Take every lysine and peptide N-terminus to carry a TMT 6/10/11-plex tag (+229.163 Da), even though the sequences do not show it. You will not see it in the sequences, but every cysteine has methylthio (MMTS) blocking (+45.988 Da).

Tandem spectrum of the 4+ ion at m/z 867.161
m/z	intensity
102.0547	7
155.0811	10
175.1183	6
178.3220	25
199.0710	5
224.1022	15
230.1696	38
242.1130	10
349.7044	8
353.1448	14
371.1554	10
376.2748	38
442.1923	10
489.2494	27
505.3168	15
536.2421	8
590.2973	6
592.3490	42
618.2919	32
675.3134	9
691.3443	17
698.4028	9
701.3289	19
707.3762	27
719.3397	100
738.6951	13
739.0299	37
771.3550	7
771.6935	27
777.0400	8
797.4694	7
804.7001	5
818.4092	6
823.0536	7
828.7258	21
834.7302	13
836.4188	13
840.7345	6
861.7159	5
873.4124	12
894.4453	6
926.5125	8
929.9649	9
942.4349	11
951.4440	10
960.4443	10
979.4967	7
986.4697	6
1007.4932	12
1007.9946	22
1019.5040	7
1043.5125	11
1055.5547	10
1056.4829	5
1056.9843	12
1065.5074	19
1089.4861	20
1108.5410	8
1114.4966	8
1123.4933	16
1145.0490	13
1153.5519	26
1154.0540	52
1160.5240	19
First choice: SGDETPGSEAPGDKAVEEQGDDQ[+0.9840]DSEK
Conf.: 0.99
Calculated monoisotopic mass: 3464.6159 Da
Matched intensity: 64%
Cleavages seen: 15 of 26
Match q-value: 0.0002
From protein: Heterogeneous nuclear ribonucleoprotein U-like protein 2 (Hnrnpul2, Q00PI9)
Organism: Mus musculus
Precursor neutral mass: 3464.615 Da
Order not shown by the fragments: S1-D3, P6-G7, P11-E17, E18-Q19, G20-D21
Ion assignments: 376.2748 -> y1; 505.3168 -> y2; 592.3490 -> y3; 707.3762 -> y4; 836.4188 -> y5; 951.4440 -> y6; 1123.4933 -> y8; 1153.5519 -> y17 2+; 489.2494 -> b3; 618.2919 -> b4; 719.3397 -> b5; 873.4124 -> b7; 960.4443 -> b8; 1089.4861 -> b9; 1160.5240 -> b10; 1043.5125 -> b17 2+; 818.4092 -> y5-H2O; 1145.0490 -> y17-NH3 2+; 701.3289 -> b5-H2O; 942.4349 -> b8-H2O; 590.2973 -> a4; 691.3443 -> a5; 155.0811 -> int(PG); 224.1022 -> int(PGS-H2O); 242.1130 -> int(PGS); 371.1554 -> int(PGSE); 442.1923 -> int(PGSEA); 698.4028 -> int(PGDKA); 797.4694 -> int(PGDKAV); 102.0547 -> imm(E); 230.1696 -> whole tag; 1154.0540 -> y17 2+ M+1

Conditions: The sample under study is from Mus musculus. Recorded for this sample: strain: C57BL/6J; material: quadriceps muscle; extract: TiO2 phosphopeptide enrichment (acetyl-lysine flow-through); sex: female; mixed groups: young, aged, aged + Corylin, pooled reference. The digest was prepared with trypsin. The mass spectrometer used for acquisition was Orbitrap Fusion Lumos.